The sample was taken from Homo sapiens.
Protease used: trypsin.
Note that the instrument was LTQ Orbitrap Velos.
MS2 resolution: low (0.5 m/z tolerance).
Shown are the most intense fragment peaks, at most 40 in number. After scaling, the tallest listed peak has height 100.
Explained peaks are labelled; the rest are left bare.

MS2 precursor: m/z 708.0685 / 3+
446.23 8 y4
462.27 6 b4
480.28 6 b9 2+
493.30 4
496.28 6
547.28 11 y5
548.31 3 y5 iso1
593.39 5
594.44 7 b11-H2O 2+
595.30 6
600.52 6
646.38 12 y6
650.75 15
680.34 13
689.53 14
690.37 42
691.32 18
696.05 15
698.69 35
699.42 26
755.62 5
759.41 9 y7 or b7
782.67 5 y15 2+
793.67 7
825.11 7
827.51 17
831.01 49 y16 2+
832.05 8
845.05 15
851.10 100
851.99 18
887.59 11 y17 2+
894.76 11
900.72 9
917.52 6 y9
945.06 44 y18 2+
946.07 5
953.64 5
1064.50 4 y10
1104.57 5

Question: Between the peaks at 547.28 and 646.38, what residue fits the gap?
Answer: Measured gap 99.10 versus residue mass 99.07: a match to valine (V).

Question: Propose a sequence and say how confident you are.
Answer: TK[+4.0251]DLPVTEAVFSALVTGHAR[+6.0201] (99%)

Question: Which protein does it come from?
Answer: Leucine-rich PPR motif-containing protein, mitochondrial (LRPPRC, P42704), residues 225 to 244.

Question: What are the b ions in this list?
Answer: b4 and b9.

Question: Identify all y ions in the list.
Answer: y4, y5, y6, y9, y10, y15, y16, y17 and y18.